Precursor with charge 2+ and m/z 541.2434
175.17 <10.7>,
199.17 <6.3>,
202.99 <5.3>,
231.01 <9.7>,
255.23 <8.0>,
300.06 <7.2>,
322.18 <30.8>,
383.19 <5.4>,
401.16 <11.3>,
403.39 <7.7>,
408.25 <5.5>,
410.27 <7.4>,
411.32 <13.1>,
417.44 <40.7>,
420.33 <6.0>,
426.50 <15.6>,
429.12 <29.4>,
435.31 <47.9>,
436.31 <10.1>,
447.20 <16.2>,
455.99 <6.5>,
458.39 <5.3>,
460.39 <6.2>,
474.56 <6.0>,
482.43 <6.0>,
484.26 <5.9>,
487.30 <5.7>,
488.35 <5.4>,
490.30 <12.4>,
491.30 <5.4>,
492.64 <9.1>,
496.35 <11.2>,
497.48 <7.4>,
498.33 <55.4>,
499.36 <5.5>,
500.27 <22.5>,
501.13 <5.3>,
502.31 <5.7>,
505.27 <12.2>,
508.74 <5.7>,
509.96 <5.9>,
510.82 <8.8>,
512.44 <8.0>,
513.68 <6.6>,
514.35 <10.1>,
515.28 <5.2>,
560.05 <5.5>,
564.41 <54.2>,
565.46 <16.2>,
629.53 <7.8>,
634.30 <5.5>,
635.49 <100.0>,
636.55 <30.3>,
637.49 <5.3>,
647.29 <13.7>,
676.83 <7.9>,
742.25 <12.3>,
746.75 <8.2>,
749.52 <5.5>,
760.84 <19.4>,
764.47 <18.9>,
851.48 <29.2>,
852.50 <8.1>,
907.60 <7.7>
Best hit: DDSEAELFR (confidence 99%)
Modified residues: none
Share of listed intensity explained: 59%
Bonds covered: 7 of 8
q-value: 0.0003
Source protein: O-methyltransferase domain-containing protein (CFC21_105769, A0A9R1MCM5)
Neutral mass: 1080.472 Da
Matched peaks:
- y1, 175.17
- b2, 231.01
- b3-H2O, 300.06
- y2, 322.18
- y7-H2O++ or y3-H2O, 417.44
- y7++, 426.50
- b4-H2O, 429.12
- y3, 435.31
- y3 isotope, 436.31
- b4, 447.20
- b5-H2O, 500.27
- b5-H2O isotope, 501.13
- y4, 564.41
- y4 isotope, 565.46
- y5, 635.49
- y5 isotope, 636.55
- b6, 647.29
- b7-H2O, 742.25
- y6, 764.47
- y7, 851.48
- y7 isotope, 852.50

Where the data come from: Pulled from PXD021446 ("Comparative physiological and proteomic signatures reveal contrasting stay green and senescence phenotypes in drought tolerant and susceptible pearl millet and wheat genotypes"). Species in the dataset: Triticum aestivum and [Pennisetum] glaucum subsp. monodii. Sample conditions: extract: total protein, SDS-PAGE pre-fractionated, in-gel tryptic digest. The proteins underwent trypsin digestion. Instrument and fragmentation method: LTQ Orbitrap Elite, CID. Fragment tolerance: 0.5 m/z.